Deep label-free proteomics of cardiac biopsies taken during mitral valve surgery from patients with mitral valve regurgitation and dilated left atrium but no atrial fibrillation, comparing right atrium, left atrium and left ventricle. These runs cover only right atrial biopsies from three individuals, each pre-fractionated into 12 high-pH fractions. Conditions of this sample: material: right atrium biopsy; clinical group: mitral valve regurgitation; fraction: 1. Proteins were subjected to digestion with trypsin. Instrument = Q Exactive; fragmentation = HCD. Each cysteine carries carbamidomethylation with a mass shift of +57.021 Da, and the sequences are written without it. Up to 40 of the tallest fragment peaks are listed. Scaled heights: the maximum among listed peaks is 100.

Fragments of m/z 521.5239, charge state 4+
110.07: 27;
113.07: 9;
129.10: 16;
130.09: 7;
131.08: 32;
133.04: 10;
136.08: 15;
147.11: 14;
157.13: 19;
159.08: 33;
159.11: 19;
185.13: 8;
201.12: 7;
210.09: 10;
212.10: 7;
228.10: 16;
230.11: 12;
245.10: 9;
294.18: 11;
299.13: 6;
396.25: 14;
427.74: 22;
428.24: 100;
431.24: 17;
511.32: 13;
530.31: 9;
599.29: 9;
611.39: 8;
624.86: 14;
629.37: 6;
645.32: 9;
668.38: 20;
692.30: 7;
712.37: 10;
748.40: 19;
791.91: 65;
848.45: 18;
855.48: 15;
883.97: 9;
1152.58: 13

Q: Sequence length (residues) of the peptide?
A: It has 20 residues.

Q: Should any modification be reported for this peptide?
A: No, none to report.

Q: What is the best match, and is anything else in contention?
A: ASSAALSCSPRPTPAVVHFK
Confidence: 0.99

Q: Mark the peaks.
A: [(110.07, "imm. H"), (129.10, "y(1)-18"), (130.09, "y(1)-17"), (131.08, "a(2)"), (133.04, "imm. C(cam)"), (147.11, "y(1)"), (157.13, "internal AL-28"), (159.08, "b(2)"), (185.13, "internal AL"), (201.12, "internal LS"), (212.10, "internal SAA-18"), (228.10, "b(3)-18"), (230.11, "internal SAA"), (294.18, "y(2)"), (299.13, "b(4)-18"), (431.24, "y(3)"), (530.31, "y(4)"), (624.86, "y(11)^2"), (629.37, "y(5)"), (668.38, "y(12)^2"), (748.40, "y(13)^2"), (791.91, "y(14)^2"), (848.45, "y(15)^2"), (883.97, "y(16)^2")]

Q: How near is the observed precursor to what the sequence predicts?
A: Since the calculated m/z is 521.5243, the error works out to -0.7 ppm.

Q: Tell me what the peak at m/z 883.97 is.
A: Ion y(16)^2 is the peak at m/z 883.97: the last 16 residues (ALSCSPRPTPAVVHFK), charge 2+.

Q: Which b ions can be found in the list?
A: b2.